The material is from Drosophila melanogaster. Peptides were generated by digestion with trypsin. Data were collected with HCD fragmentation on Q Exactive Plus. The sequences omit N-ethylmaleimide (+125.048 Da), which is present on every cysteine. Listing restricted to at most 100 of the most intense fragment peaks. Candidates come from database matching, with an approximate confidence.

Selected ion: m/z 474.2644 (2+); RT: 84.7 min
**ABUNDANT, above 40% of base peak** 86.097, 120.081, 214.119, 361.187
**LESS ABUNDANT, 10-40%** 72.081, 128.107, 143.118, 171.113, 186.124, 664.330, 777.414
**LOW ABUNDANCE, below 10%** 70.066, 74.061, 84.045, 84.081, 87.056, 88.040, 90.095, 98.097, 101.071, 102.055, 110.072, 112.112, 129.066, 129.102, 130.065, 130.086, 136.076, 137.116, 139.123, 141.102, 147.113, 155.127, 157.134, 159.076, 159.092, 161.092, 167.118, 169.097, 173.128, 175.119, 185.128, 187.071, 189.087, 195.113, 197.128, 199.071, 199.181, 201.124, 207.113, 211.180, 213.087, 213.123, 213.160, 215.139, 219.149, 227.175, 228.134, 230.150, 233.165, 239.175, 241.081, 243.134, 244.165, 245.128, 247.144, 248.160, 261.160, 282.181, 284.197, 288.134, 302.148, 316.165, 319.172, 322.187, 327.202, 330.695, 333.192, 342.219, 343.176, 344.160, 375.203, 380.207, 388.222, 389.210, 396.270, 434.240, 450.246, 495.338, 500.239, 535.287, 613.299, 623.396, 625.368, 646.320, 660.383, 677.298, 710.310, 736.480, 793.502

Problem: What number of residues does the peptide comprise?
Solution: 8 residues in total.

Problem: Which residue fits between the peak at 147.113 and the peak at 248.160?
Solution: The residue matching the gap of 101.047 is threonine (T), residue mass 101.048.

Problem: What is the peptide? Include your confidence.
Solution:
* GLLETWTK [almost certain]

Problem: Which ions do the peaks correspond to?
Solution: y1 147.113, y2 248.160, y3 434.240, y4 535.287, y5 664.330, y6 777.414, y6(2+) 389.210, b2 171.113, b3 284.197, y1-H2O 129.102, y1-NH3 130.086, y2-H2O 230.150, y5-H2O 646.320, y6-H2O(2+) 380.207, a2 143.118, immonium T 74.061, immonium E-H2O 84.045, immonium K-NH3 84.081, immonium L/I 86.097, immonium E 102.055, immonium W 159.092

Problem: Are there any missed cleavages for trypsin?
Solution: No, none.

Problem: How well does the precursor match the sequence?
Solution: The calculated value is m/z 474.2635, and the resulting error is +2.0 ppm.

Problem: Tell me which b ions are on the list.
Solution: b2 and b3.

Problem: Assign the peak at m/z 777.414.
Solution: The ion y6 accounts for m/z 777.414: the last 6 residues (LETWTK), charge 1+.